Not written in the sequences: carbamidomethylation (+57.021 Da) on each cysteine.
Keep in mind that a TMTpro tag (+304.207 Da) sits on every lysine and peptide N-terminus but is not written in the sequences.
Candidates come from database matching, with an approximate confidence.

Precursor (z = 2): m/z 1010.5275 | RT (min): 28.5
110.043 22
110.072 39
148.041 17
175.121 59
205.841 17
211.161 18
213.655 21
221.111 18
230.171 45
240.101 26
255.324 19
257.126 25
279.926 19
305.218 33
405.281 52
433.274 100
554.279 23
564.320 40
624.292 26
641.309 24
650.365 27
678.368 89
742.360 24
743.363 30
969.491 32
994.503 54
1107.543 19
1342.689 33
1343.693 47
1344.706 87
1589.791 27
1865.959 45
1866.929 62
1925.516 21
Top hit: QMNPYIQVTSHQNR - 0.99
PTMs: only the fixed ones; Intensity explained: 52%; Bond coverage: 8 of 13; Protein: Ubiquitin-like modifier-activating enzyme 1 (Uba1, Q02053); Position in protein: 538-551; Neutral mass: 2019.040 Da; Order not shown by the fragments: P4-I6, Q7-V8, H11-N13
Ion assignments: {"y_1": 175.121, "y_4": 554.279, "y_5": 641.309, "y_6": 742.360, "y_8": 969.491, "y_11": 1342.689, "b_1": 433.274, "b_2": 564.320, "b_3": 678.368, "y_5-NH3": 624.292, "a_1": 405.281, "a_3": 650.365, "immonium H": 110.072, "intact tag": 305.218, "y_11 13C": 1343.693}

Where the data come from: The analysed material came from Mus musculus. The sample: material: medial prefrontal cortex. Proteins were subjected to digestion with trypsin. The measurements were made on Orbitrap Fusion Lumos.